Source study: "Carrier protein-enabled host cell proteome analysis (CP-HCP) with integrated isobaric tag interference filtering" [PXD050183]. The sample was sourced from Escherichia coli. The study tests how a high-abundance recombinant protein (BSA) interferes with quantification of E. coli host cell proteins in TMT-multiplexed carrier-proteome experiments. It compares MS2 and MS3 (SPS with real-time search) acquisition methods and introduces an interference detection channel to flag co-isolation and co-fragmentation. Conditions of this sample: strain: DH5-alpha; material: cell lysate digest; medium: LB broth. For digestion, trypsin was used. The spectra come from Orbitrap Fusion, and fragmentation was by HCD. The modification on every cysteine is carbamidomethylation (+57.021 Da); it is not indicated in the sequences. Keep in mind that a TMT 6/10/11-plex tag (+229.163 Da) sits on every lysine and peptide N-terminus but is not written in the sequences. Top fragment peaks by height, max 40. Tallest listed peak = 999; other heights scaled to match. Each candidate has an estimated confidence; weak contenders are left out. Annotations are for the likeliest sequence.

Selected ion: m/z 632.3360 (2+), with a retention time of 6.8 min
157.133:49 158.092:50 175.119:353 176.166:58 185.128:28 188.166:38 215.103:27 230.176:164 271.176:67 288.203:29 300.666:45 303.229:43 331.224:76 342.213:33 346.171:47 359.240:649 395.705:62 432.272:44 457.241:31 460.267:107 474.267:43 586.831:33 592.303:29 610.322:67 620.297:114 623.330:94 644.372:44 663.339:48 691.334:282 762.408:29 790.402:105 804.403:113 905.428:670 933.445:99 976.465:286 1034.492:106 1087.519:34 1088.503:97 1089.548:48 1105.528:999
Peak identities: 157.133 int AI-CO; 158.092 y1-NH3+; 175.119 y1+; 185.128 int AI; 215.103 int VD; 271.176 y2-NH3+; 288.203 y2+; 331.224 b1+; 342.213 y3-NH3+; 359.240 y3+; 432.272 a2+; 457.241 y4-NH3+; 460.267 b2+; 474.267 y4+; 592.303 a3+; 620.297 b3+; 623.330 precursor-H2O++; 644.372 y6+; 663.339 a4+; 691.334 b4+; 762.408 a5+; 790.402 b5+; 804.403 y7+; 905.428 b6+; 933.445 y8+; 976.465 b7+; 1089.548 b8+
Peptide matches:
1) TECAVDAIR 0.99
Modifications: only the fixed ones
Mass error: +6.5 ppm
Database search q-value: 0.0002
Precursor neutral mass: 1262.657 Da